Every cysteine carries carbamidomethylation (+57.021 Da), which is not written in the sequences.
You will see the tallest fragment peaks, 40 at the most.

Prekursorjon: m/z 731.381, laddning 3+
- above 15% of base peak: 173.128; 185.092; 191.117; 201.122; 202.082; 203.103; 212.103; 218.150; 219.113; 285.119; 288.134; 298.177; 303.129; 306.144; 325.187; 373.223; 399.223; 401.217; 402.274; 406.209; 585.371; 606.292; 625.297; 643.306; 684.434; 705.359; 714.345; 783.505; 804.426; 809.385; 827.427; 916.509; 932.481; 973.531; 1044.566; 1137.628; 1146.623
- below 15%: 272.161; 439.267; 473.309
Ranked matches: {"SNTYLMEVDNELVVPVNKK": 0.90}
Modifications: none; Molecular formula: C96H158N24O32S; Calculated monoisotopic mass: 2191.1195 Da; Share of listed intensity explained: 19%; Organism: Cupriavidus metallidurans; Order not fixed by the main ion series: S1-N2, Y4-L12, P15-K19
Fragment annotation: [(585.37, "y5"), (684.43, "y6"), (783.51, "y7"), (202.08, "b2"), (303.13, "b3"), (285.12, "b3-H2O")]
Likely also present: AFSIAGGGDTLAAIAK [z=2] - y2 218.15, b2 219.11, b3 306.14, y5 473.31, y10 916.51, y11 973.53, y12 1044.57

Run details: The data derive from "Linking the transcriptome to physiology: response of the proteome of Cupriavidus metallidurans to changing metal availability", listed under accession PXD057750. The sample originates from Cupriavidus metallidurans CH34. Sample conditions: medium: Tris-buffered mineral salt medium with sodium gluconate. Cleaved with trypsin. The measurements used Orbitrap Exploris 480 as the mass spectrometer and HCD for fragmentation.